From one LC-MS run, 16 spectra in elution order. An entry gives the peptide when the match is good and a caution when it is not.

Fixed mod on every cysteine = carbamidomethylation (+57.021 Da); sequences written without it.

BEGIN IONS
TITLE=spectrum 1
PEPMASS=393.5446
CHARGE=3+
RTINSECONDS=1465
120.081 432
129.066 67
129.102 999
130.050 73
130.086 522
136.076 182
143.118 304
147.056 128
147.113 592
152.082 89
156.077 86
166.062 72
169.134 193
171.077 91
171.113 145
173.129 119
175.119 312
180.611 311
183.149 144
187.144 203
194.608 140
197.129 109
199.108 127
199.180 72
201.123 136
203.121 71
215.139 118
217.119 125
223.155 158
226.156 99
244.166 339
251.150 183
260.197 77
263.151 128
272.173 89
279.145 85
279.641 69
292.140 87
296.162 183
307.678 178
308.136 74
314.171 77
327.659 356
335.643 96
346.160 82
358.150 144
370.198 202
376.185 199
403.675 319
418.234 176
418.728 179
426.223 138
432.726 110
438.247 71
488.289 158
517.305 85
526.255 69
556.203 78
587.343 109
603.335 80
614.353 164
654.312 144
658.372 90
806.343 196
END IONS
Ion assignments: 129.102 is y1-H2O; 130.086 is y1-NH3; 147.113 is y1; 187.144 is y3++; 194.608 is b3++; 223.155 is a2; 251.150 is b2; 260.197 is y2; 279.641 is b5-H2O++; 346.160 is b6++; 370.198 is b3-H2O; 403.675 is b7++; 603.335 is y5; 806.343 is b7
Hits:
1) HIHSTDDLIK, probability 0.99

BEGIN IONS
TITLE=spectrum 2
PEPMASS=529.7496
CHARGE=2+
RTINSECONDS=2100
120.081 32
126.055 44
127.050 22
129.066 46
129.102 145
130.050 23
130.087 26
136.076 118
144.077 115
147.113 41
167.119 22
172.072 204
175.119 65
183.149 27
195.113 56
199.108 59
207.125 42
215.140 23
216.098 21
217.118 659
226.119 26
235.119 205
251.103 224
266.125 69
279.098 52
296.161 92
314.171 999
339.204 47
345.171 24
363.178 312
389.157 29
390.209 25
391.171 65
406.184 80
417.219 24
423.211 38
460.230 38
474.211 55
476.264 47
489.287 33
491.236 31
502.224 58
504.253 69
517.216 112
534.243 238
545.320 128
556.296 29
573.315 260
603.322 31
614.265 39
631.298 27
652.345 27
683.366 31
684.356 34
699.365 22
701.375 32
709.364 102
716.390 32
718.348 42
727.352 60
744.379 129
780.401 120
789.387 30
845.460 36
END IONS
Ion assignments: 136.076 is imm(Y); 175.119 is y1; 251.103 is a2; 279.098 is b2; 390.209 is y3; 652.345 is y5; 709.364 is y6; 780.401 is y7
Hits:
1) DYAGYVQSR, probability 0.90

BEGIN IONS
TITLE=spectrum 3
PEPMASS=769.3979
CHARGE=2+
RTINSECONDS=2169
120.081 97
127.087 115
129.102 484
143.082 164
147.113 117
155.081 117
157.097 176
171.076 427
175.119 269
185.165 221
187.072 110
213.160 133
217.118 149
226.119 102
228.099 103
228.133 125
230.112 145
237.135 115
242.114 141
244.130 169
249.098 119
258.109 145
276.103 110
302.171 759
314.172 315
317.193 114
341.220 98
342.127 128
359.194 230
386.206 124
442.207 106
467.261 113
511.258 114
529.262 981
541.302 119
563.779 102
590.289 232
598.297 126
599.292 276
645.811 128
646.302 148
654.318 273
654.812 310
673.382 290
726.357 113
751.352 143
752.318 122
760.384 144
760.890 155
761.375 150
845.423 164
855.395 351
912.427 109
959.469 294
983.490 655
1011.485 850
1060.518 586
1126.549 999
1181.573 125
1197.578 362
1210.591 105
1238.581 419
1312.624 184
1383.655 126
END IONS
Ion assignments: 175.119 is y1; 185.165 is a2; 213.160 is b2; 317.193 is y3; 341.220 is b3; 590.289 is y11-H2O++; 599.292 is y11++; 654.318 is y12-H2O++; 654.812 is y12-NH3++; 673.382 is y6; 760.890 is prec-NH3++; 845.423 is y8; 959.469 is y9; 1060.518 is y10; 1197.578 is y11
Hits:
1) IVQHTNGDAWVAAR, probability 0.99

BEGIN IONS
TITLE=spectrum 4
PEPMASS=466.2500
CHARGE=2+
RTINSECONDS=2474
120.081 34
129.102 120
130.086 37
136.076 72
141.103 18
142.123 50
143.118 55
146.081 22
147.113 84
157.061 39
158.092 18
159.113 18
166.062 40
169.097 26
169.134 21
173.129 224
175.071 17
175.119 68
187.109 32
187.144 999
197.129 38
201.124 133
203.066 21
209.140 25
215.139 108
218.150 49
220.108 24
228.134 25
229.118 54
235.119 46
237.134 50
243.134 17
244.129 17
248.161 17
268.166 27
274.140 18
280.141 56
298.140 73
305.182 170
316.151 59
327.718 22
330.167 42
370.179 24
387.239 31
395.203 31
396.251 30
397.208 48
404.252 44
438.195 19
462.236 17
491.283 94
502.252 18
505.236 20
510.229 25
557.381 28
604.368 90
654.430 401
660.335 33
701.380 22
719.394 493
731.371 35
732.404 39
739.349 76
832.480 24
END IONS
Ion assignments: 129.102 is y1-H2O; 130.086 is y1-NH3; 147.113 is y1; 173.129 is a2; 201.124 is b2; 462.236 is y3; 660.335 is y5; 731.371 is y6
Hits:
1) SLAPTWEK, probability 0.90

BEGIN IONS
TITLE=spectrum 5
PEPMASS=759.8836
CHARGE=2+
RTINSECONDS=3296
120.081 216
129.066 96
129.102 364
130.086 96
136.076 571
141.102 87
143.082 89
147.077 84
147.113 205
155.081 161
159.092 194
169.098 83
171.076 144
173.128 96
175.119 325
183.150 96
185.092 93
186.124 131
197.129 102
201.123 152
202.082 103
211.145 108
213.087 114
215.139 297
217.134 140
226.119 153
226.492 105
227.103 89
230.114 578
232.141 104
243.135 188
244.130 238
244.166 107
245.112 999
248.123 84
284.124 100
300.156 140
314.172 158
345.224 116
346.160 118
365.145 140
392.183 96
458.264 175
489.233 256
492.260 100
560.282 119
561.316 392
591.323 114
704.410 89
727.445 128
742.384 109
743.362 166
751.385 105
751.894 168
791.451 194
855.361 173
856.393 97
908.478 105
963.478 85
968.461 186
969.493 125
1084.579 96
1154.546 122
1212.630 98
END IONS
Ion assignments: 175.119 is y1; 215.139 is a2; 232.141 is y2; 243.135 is b2; 300.156 is b3; 345.224 is y3; 492.260 is y4; 591.323 is y5; 704.410 is y6; 727.445 is y7-CH4SO; 791.451 is y7; 1084.579 is y10-CH4SO; 1212.630 is y12-CH4SO
Hits:
1) LEGADNQSLVM(ox)LGR, probability 0.99

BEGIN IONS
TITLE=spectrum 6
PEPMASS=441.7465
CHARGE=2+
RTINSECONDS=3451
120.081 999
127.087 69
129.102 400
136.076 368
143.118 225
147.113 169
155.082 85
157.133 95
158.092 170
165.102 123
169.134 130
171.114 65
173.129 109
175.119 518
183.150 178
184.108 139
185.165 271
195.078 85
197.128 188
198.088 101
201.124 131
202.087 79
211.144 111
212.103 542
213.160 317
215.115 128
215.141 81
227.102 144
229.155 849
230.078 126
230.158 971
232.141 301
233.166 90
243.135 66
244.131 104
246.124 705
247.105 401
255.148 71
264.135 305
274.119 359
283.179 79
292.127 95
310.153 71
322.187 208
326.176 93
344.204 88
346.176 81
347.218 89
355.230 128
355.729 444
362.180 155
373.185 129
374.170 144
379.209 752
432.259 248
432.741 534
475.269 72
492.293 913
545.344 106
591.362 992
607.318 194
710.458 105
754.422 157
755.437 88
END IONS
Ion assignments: 120.081 is imm(F); 136.076 is imm(Y); 158.092 is y1-NH3; 175.119 is y1; 185.165 is int. VL-CO; 213.160 is int. VL; 215.115 is y2-NH3; 232.141 is y2; 264.135 is a2; 274.119 is b2-H2O; 292.127 is b2; 362.180 is y3-NH3; 373.185 is b3-H2O; 374.170 is b3-NH3; 379.209 is y3; 432.741 is prec-H2O++; 475.269 is y4-NH3; 492.293 is y4; 591.362 is y5; 754.422 is y6
Hits:
1) QYVLFGR, probability 0.50
2) QYVIFGR, probability 0.50

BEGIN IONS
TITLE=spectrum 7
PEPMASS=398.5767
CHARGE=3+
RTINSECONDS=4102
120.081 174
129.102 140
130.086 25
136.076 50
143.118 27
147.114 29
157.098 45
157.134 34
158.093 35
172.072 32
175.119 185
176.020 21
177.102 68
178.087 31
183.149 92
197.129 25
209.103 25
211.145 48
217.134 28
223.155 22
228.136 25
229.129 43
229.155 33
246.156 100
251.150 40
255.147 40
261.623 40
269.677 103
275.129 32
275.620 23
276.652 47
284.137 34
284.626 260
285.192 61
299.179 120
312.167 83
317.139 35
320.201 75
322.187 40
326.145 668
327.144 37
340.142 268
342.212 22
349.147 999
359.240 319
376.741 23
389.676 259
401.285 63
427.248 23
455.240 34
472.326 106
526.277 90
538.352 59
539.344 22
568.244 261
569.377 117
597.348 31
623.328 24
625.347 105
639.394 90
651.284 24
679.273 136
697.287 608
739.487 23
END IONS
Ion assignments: 120.081 is imm(F); 158.093 is y1-NH3; 175.119 is y1; 177.102 is a2; 229.129 is y2-NH3; 246.156 is y2; 285.192 is y5++; 322.187 is int. LHA; 342.212 is y3-NH3; 359.240 is y3; 427.248 is a4; 455.240 is b4; 472.326 is y4; 526.277 is b5; 569.377 is y5; 597.348 is a6; 625.347 is b6; 739.487 is y7
Hits:
1) GFLHAVPIIAR, probability 0.99

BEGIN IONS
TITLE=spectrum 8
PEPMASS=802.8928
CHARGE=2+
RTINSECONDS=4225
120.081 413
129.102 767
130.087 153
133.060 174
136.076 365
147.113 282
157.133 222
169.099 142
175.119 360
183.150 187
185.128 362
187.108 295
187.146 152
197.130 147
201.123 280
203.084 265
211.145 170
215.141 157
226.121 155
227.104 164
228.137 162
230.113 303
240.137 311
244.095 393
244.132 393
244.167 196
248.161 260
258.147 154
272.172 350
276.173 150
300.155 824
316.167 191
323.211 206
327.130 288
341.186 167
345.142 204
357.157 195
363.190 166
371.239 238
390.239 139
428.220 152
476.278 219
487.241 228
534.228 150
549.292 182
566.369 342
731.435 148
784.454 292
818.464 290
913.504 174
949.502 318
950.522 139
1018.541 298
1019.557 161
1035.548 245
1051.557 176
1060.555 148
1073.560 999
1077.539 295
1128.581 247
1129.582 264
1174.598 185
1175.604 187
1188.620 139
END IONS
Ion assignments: 175.119 is y1; 215.141 is a2; 272.172 is y2; 371.239 is y3; 784.454 is y6; 913.504 is y7; 1128.581 is y9; 1129.582 is y9 isotope
Hits:
1) ELSM(ox)SQEWVQVPR, probability 0.90

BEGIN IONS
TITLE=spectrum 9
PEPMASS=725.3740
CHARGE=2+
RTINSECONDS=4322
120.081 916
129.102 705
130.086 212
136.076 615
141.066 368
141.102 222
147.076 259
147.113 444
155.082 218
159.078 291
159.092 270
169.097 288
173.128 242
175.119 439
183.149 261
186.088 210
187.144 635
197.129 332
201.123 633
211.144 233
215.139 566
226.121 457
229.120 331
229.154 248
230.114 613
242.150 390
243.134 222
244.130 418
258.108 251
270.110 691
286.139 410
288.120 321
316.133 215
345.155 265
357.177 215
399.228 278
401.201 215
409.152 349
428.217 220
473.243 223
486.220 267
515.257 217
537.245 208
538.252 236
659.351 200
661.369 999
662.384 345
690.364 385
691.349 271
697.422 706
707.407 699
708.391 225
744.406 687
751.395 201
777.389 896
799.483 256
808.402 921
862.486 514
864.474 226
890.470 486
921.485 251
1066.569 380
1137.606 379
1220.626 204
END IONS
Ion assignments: 120.081 is imm(F); 129.102 is y1-H2O; 130.086 is y1-NH3; 141.066 is b2-H2O; 147.113 is y1; 159.078 is b2; 270.110 is b3-H2O; 288.120 is b3; 401.201 is b4; 744.406 is y7-CH4SO; 808.402 is y7; 921.485 is y8
Hits:
1) ASELQLPFQAAM(ox)K, probability 0.99
Probably mixed in: DIQEVILVGGM(ox)TR/2 at m/z 723.88, with 175.119 is y1; 229.120 is b2; 357.177 is b3; 486.220 is b4; 537.245 is y5; 862.486 is y8

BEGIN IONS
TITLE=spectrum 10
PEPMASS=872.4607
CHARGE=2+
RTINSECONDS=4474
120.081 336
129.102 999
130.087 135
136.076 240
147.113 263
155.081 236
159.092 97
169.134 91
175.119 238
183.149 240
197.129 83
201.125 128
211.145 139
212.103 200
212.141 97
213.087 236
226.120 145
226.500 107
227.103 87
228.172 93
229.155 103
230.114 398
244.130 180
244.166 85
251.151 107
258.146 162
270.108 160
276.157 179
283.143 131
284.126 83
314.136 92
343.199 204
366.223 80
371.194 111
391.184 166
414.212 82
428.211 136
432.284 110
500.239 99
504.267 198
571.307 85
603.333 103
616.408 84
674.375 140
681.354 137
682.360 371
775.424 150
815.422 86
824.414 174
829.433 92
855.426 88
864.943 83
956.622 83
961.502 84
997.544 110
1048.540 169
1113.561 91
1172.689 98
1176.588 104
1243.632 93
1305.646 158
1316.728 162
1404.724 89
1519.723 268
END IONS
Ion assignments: 129.102 is y1-H2O; 130.087 is y1-NH3; 147.113 is y1; 201.125 is y2-NH3; 212.103 is b3; 432.284 is y4; 616.408 is y6; 815.422 is y16++; 956.622 is y9; 1172.689 is y11; 1316.728 is y13
Hits:
1) GGPDTGSSEVQIALLTAK, probability 0.80
2) GGPDTGSSEVQIAILTAK, probability 0.10

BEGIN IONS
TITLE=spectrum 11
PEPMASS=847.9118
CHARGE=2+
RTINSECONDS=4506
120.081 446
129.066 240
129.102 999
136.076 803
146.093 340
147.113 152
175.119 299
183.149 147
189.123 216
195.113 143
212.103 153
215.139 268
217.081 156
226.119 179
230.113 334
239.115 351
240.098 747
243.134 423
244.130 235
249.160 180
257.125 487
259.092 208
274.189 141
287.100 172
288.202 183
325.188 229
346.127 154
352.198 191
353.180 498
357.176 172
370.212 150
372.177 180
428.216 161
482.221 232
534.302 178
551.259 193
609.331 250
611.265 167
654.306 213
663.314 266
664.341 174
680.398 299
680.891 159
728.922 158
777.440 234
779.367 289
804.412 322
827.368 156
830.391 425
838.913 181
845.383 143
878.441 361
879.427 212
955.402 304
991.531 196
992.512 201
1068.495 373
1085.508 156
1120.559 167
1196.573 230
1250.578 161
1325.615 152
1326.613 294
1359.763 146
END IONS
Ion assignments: 136.076 is imm(Y); 189.123 is y2; 239.115 is b2-H2O; 240.098 is b2-NH3; 257.125 is b2; 346.127 is int. EES; 352.198 is b3-H2O; 353.180 is b3-NH3; 370.212 is b3; 372.177 is int. LEE; 482.221 is b4-NH3; 609.331 is y5; 611.265 is b5-NH3; 654.306 is y11-H2O++; 663.314 is y11++; 838.913 is prec-H2O++; 955.402 is b8-H2O; 1068.495 is b9-H2O; 1196.573 is y10; 1325.615 is y11; 1326.613 is b11-NH3
Hits:
1) QQLEESEELKEYLG, probability 0.90

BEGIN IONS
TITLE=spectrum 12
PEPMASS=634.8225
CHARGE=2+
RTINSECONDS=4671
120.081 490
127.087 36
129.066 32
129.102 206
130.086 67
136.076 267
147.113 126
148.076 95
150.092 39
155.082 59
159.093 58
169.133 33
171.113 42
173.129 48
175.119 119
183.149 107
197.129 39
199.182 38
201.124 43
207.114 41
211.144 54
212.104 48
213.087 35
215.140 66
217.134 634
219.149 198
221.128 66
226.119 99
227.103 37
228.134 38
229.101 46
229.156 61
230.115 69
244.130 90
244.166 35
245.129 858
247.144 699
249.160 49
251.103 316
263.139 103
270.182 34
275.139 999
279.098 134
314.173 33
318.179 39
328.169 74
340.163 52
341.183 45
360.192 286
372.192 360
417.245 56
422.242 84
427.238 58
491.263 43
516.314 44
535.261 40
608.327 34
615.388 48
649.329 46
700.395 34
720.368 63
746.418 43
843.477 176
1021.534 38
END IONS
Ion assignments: 120.081 is imm(F); 129.102 is y1-H2O; 130.086 is y1-NH3; 136.076 is imm(Y); 147.113 is y1; 244.130 is y2-NH3; 251.103 is a2; 279.098 is b2; 318.179 is y3; 328.169 is int. PMV; 417.245 is y4; 422.242 is y8++; 427.238 is int. PMVV; 516.314 is y5; 615.388 is y6; 746.418 is y7; 843.477 is y8
Hits:
1) DYFPMVVVGNK, probability 0.99

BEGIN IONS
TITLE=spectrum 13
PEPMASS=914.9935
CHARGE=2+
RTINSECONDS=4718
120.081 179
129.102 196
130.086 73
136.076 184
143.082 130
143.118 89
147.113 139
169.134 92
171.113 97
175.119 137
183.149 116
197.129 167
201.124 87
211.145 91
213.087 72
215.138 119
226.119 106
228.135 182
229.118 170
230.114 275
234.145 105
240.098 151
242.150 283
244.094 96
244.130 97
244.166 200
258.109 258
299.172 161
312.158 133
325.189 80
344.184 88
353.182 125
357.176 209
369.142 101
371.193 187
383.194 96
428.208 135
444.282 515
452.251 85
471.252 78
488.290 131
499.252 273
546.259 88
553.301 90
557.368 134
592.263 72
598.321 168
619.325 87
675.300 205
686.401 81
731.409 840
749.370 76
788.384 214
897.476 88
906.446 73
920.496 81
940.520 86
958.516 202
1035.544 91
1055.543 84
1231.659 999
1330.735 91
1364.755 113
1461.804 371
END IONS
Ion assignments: 129.102 is y1-H2O; 130.086 is y1-NH3; 136.076 is imm(Y); 143.082 is b2; 147.113 is y1; 234.145 is y2; 242.150 is b3; 312.158 is int. PVD; 325.189 is int. QVP; 353.182 is b4-H2O; 357.176 is int. VEQ; 371.193 is b4; 383.194 is int. PVDA; 444.282 is y4; 499.252 is b5; 546.259 is int. PVDAY; 557.368 is y5; 598.321 is b6; 675.300 is int. PVDAYE; 1035.544 is y9; 1231.659 is y11; 1330.735 is y12
Hits:
1) AAVEQVPVDAYELPLSK, probability 0.99

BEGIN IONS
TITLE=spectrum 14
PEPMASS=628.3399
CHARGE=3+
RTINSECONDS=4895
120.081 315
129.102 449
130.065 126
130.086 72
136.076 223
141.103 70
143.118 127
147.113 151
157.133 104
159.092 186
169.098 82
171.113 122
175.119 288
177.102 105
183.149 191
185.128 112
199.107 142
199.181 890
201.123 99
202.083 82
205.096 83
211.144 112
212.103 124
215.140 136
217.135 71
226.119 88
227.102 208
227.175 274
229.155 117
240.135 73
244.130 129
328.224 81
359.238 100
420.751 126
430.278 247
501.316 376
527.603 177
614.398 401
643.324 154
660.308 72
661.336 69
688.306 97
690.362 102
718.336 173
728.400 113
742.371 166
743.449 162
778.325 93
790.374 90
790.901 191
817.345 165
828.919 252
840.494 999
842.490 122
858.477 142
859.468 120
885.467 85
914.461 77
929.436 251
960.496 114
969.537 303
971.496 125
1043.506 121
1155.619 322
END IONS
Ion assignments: 157.133 is int. LA-CO; 159.092 is imm(W); 175.119 is y1; 185.128 is int. LA; 199.107 is int. EP-CO; 199.181 is a2; 201.123 is int. LS; 202.083 is int. SN; 227.102 is int. EP; 227.175 is b2; 244.130 is int. DK; 359.238 is y3; 420.751 is y8++; 430.278 is y4; 501.316 is y5; 614.398 is y6; 728.400 is b7; 743.449 is y7; 828.919 is y15++; 840.494 is y8; 885.467 is y16++; 969.537 is y9; 1043.506 is b9; 1155.619 is y10
Hits:
1) LLSNGDKWEPELAAAIR, probability 0.99

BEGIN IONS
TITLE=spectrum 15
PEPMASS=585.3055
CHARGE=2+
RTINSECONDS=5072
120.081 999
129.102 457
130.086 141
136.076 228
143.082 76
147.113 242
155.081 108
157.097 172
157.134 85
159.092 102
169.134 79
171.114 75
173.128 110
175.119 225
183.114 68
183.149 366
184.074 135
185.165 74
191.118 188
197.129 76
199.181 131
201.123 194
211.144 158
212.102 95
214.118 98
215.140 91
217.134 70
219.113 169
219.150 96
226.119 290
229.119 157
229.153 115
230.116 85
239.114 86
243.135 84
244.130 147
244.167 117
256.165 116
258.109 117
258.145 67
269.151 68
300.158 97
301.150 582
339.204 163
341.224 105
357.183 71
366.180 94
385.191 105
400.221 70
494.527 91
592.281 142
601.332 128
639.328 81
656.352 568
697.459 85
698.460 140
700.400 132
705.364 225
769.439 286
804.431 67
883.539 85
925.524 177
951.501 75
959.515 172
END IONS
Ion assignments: 120.081 is imm(F); 129.102 is y1-H2O; 130.086 is y1-NH3; 147.113 is y1; 191.118 is a2; 219.113 is b2; 366.180 is b3; 592.281 is y5; 705.364 is y6; 804.431 is y7; 951.501 is y8
Hits:
1) AFFVLGDCIK, probability 0.99

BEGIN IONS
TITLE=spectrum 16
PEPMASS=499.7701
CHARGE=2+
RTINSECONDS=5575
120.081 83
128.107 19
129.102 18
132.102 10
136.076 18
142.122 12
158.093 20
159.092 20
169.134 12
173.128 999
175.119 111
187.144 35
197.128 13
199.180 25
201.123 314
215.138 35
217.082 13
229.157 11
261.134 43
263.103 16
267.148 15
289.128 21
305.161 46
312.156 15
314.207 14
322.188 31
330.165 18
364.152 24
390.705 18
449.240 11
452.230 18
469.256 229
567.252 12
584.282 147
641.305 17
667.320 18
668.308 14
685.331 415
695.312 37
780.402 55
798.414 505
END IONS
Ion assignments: 120.081 is imm(F); 158.093 is y1-NH3; 173.128 is a2; 175.119 is y1; 187.144 is int. LT-CO; 197.128 is int. LT-H2O; 201.123 is b2; 215.138 is int. LT; 217.082 is int. TD; 263.103 is int. DF; 305.161 is y2-NH3; 312.156 is int. LTD-H2O; 314.207 is b3; 322.188 is y2; 330.165 is int. LTD; 364.152 is int. TDF; 390.705 is y6-H2O++; 452.230 is y3-NH3; 469.256 is y3; 567.252 is y4-NH3; 584.282 is y4; 667.320 is y5-H2O; 668.308 is y5-NH3; 685.331 is y5; 780.402 is y6-H2O; 798.414 is y6
Hits:
1) SLLTDFFR, probability 0.99

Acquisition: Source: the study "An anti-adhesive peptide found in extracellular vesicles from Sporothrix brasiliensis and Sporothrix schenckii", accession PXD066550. In terms of species, the sample is from Sporothrix sp. The peptides result from digestion with trypsin. Tandem mass spectra were obtained on Orbitrap Exploris 480 by means of HCD fragmentation.